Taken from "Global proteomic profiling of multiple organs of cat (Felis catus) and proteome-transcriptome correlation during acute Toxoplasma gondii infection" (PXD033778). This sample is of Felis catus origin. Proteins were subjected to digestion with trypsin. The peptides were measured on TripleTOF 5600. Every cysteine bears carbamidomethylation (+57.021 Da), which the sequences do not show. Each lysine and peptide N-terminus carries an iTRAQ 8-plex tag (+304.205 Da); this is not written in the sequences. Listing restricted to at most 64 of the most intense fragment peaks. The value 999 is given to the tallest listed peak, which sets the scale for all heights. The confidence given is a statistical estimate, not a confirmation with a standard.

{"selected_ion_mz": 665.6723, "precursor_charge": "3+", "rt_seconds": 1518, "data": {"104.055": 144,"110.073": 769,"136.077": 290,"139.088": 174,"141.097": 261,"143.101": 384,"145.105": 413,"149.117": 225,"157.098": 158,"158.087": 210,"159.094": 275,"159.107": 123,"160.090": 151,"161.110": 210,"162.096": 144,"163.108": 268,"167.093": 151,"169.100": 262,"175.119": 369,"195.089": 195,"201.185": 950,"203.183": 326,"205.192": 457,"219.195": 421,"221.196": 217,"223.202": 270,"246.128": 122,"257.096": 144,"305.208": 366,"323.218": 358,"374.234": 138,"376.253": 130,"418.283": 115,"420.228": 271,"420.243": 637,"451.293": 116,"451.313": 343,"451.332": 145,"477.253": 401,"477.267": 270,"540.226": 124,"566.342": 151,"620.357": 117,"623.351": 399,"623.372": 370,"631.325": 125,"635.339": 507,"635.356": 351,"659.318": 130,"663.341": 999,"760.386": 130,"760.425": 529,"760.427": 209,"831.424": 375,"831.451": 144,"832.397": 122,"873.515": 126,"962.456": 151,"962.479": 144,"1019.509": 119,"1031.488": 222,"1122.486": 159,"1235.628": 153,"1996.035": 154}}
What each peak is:
imm M	104.055
imm H	110.073
imm W	159.094
b1	420.243
y1	451.313
b2	477.267
y2	566.342
y3	623.372
a3	635.339
b3	663.341
b4	760.386
y4	760.425
b5	831.424
y5	873.515
b6	962.479
b7	1122.486
y8	1235.628
Candidates, best first:
1. DGWPAMCIHGDK (prob. 0.99)
Modified residues: only the fixed ones
Formula: C73[13C]14H135N23[15N]2O24S2
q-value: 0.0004
Protein match: RNA helicase (DDX17, A0ABI7YED6)
Observed mass: 1993.995 Da
Residues the ladder does not order: none